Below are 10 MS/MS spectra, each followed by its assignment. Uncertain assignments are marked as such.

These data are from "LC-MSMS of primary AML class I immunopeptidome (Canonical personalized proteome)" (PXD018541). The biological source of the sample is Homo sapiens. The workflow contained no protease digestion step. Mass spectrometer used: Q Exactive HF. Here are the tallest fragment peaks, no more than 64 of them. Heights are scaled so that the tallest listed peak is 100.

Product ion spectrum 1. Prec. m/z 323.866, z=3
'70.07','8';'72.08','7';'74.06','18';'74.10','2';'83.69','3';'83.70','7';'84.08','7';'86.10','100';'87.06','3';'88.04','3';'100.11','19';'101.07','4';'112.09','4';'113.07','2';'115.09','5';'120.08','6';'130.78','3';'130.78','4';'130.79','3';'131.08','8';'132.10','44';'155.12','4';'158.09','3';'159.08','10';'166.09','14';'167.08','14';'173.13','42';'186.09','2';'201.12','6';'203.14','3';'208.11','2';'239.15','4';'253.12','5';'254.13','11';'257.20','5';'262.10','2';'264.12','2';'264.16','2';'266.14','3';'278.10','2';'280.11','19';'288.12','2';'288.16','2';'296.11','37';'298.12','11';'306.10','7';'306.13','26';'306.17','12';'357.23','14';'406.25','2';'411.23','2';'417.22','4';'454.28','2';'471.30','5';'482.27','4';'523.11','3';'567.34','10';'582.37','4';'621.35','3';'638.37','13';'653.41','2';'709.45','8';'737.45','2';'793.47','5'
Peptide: TVRPKNAAL
ID confidence: 99%
Monoisotopic mass: 968.5767 Da
Ions assigned:
  132.10 y1 +L
  203.14 y2 +A
  201.12 b2 +TV
  357.23 b3 +R
  454.28 b4 +P
  582.37 b5 +K
  411.23 b8-NH3++
  74.06 a1
  173.13 a2
  158.09 internal NA-CO
  186.09 internal NA
  482.27 internal PKNAA
  70.07 imm. P
  72.08 imm. V
  84.08 imm. K-NH3
  86.10 imm. L/I
  87.06 imm. N
  112.09 imm. R-NH3

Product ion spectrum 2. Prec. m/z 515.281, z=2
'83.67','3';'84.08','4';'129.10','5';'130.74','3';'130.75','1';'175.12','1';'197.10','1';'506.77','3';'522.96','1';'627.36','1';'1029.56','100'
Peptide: GRLNSVNNR
ID confidence: 90%
Monoisotopic mass: 1028.5475 Da
Ions assigned:
  175.12 y1 +R
  627.36 b6
  197.10 b2-NH3
  506.77 parent-NH3++
  1029.56 parent

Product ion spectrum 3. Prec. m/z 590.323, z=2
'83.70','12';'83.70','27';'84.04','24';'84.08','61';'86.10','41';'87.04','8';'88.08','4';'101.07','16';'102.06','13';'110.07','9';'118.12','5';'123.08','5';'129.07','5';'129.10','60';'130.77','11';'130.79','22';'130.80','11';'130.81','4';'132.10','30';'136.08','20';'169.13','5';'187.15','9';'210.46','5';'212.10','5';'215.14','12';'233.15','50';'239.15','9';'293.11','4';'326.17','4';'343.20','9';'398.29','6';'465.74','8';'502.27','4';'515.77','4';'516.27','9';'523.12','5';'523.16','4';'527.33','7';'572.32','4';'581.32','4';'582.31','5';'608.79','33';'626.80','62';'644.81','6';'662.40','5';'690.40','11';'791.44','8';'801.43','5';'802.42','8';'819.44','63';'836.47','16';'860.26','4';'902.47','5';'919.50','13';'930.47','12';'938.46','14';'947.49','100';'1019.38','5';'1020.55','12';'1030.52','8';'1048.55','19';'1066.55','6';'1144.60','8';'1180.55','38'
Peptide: KIREYEQTL
ID confidence: 99%
Monoisotopic mass: 1178.6295 Da
Ions assigned:
  132.10 y1 +L
  233.15 y2 +T
  938.46 y7
  398.29 b3 +KIR
  527.33 b4 +E
  690.40 b5 +Y
  819.44 b6 +E
  947.49 b7 +Q
  1048.55 b8 +T
  215.14 y2-H2O
  343.20 y3-H2O
  801.43 b6-H2O
  802.42 b6-NH3
  930.47 b7-NH3
  465.74 b7-NH3++
  515.77 b8-H2O++
  662.40 a5
  791.44 a6
  919.50 a7
  1020.55 a8
  581.32 parent-H2O++
  293.11 internal EY
  84.04 imm. E-H2O
  84.08 imm. K-NH3
  86.10 imm. L/I
  101.07 imm. Q
  102.06 imm. E
  136.08 imm. Y

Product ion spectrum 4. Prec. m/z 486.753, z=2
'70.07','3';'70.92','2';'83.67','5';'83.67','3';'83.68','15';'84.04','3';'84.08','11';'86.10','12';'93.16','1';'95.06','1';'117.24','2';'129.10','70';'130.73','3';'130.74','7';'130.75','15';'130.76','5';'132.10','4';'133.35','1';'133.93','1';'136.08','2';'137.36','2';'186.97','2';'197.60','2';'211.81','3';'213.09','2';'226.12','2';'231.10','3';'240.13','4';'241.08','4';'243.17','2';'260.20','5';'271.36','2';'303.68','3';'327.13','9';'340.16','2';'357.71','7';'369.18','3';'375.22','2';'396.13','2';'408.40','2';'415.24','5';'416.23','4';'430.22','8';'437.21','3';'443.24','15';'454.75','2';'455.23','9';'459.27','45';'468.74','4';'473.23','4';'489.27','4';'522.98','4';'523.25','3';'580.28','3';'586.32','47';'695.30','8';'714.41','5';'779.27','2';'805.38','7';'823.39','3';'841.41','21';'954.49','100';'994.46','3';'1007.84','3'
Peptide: EEKPGGDKL
ID confidence: 99%
Monoisotopic mass: 971.4924 Da
Ions assigned:
  132.10 y1 +L
  260.20 y2 +K
  375.22 y3 +D
  489.27 y5 +GG
  586.32 y6 +P
  714.41 y7 +K
  357.71 y7++
  841.41 b8
  243.17 y2-NH3
  241.08 b2-H2O
  369.18 b3-H2O
  523.25 b5-H2O
  580.28 b6-H2O
  695.30 b7-H2O
  823.39 b8-H2O
  231.10 a2
  327.13 internal PGGD
  455.23 internal PGGDK
  70.07 imm. P
  84.04 imm. E-H2O
  84.08 imm. K-NH3
  86.10 imm. L/I

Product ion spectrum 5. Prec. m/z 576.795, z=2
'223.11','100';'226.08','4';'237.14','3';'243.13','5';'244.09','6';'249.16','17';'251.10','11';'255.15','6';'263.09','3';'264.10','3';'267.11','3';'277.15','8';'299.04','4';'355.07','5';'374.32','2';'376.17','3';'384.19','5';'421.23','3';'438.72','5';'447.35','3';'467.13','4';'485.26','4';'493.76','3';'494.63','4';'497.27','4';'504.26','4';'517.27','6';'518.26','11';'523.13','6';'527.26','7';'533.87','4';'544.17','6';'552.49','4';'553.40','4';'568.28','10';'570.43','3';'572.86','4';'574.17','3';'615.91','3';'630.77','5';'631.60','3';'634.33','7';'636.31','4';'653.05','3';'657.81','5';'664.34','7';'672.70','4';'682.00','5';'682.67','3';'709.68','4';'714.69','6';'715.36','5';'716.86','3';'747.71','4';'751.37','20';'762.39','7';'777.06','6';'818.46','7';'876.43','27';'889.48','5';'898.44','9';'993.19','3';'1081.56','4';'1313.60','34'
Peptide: YLNQHIEHV
ID confidence: 99%
Monoisotopic mass: 1151.5724 Da
Ions assigned:
  255.15 y2 +HV
  384.19 y3 +E
  497.27 y4 +I
  634.33 y5 +H
  762.39 y6 +Q
  876.43 y7 +N
  438.72 y7++
  277.15 b2 +YL
  898.44 b7
  518.26 b8++ +H
  237.14 y2-H2O
  249.16 a2
  568.28 parent-NH3++

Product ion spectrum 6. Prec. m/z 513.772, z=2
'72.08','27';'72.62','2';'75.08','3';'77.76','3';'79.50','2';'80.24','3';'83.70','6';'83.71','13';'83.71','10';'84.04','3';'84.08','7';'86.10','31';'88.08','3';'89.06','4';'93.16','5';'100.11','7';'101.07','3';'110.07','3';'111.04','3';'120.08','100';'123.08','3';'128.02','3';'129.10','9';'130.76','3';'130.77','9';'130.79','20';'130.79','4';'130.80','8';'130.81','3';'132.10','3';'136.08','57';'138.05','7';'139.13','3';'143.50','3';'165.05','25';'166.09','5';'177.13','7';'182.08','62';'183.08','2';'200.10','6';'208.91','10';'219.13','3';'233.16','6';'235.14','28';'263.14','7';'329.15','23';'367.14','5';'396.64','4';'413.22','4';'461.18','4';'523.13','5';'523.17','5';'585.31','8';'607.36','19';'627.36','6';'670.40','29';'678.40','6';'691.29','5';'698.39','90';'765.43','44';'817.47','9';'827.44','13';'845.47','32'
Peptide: AQGRTALFY
ID confidence: 99%
Monoisotopic mass: 1025.5294 Da
Ions assigned:
  182.08 y1 +Y
  329.15 y2 +F
  827.44 y7
  200.10 b2 +AQ
  413.22 b4 +GR
  585.31 b6 +TA
  698.39 b7 +L
  845.47 b8 +F
  183.08 b2-NH3
  670.40 a7
  817.47 a8
  84.04 imm. Q-NH3
  86.10 imm. L/I
  101.07 imm. Q
  120.08 imm. F
  136.08 imm. Y

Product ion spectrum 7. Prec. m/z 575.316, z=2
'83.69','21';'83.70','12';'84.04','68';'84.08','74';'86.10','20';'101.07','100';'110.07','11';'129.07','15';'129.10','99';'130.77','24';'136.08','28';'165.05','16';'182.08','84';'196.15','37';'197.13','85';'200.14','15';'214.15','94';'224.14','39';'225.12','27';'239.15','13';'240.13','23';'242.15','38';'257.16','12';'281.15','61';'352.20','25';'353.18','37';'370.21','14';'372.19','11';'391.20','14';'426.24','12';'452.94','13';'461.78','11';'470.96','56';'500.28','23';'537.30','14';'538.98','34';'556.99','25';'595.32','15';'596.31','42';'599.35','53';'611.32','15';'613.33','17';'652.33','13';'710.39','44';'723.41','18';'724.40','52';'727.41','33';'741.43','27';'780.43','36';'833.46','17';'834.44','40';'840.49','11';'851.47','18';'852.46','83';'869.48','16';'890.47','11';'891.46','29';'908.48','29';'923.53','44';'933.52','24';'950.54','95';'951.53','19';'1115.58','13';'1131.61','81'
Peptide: QLQKDKQVY
ID confidence: 99%
Monoisotopic mass: 1148.6190 Da
Ions assigned:
  182.08 y1 +Y
  281.15 y2 +V
  537.30 y4 +KQ
  652.33 y5 +D
  780.43 y6 +K
  908.48 y7 +Q
  242.15 b2 +QL
  370.21 b3 +Q
  613.33 b5 +KD
  741.43 b6 +K
  869.48 b7 +Q
  391.20 y3-H2O
  890.47 y7-H2O
  891.46 y7-NH3
  224.14 b2-H2O
  225.12 b2-NH3
  352.20 b3-H2O
  353.18 b3-NH3
  595.32 b5-H2O
  596.31 b5-NH3
  723.41 b6-H2O
  724.40 b6-NH3
  851.47 b7-H2O
  852.46 b7-NH3
  426.24 b7-H2O++
  950.54 b8-H2O
  951.53 b8-NH3
  101.07 a1
  214.15 a2
  257.16 internal QK
  372.19 internal QKD
  500.28 internal QKDK
  84.04 imm. Q-NH3
  84.08 imm. K-NH3
  86.10 imm. L/I
  136.08 imm. Y

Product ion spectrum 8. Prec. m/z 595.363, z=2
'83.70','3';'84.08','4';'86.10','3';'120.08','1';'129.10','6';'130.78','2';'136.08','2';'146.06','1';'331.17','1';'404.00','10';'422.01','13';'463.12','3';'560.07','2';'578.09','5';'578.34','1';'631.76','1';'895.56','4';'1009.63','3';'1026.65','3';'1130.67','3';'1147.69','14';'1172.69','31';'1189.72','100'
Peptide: RARRLIELY
ID confidence: 60%
Ions assigned:
  895.56 b7
  1189.72 parent
  86.10 imm. L/I
  136.08 imm. Y

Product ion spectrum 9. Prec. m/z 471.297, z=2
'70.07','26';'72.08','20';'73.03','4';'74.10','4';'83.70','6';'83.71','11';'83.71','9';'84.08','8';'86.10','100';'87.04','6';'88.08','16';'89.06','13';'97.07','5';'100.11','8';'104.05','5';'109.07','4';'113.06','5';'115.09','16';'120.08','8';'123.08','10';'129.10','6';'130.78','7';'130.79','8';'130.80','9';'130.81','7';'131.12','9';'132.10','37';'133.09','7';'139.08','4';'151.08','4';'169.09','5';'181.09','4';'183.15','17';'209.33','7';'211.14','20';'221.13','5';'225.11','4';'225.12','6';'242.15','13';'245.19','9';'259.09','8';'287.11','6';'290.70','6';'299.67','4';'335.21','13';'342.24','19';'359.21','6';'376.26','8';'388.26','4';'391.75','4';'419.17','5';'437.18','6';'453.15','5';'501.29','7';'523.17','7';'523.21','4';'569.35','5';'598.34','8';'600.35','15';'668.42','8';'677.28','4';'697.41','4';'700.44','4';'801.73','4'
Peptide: LQKMVPLL
ID confidence: 99%
Monoisotopic mass: 940.5780 Da
Ions assigned:
  132.10 y1 +L
  245.19 y2 +L
  342.24 y3 +P
  700.44 y6 +KMV
  242.15 b2 +LQ
  501.29 b4 +KM
  600.35 b5 +V
  697.41 b6 +P
  225.12 b2-NH3
  183.15 internal PL-CO
  211.14 internal PL
  359.21 internal KMV
  70.07 imm. P
  72.08 imm. V
  84.08 imm. K-NH3
  86.10 imm. L/I
  104.05 imm. M

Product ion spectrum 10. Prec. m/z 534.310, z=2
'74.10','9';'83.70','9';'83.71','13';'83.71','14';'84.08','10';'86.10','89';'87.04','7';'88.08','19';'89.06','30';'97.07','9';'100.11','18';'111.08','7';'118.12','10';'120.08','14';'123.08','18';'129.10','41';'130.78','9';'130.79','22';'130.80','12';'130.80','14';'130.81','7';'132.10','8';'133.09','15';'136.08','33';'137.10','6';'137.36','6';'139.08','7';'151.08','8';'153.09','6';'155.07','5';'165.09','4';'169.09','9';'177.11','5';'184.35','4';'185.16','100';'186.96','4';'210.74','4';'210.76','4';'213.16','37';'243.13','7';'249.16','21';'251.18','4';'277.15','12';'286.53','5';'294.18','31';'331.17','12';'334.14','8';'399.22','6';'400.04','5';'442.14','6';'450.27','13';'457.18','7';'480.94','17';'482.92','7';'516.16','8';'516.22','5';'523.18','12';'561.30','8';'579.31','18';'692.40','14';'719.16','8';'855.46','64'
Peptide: VLYLEGVKF
ID confidence: 99%
Monoisotopic mass: 1066.6063 Da
Ions assigned:
  294.18 y2 +KF
  450.27 y4 +GV
  579.31 y5 +E
  692.40 y6 +L
  855.46 y7 +Y
  213.16 b2 +VL
  277.15 y2-NH3
  561.30 y5-H2O
  185.16 a2
  243.13 internal LE
  399.22 internal LEGV
  84.08 imm. K-NH3
  86.10 imm. L/I
  120.08 imm. F
  136.08 imm. Y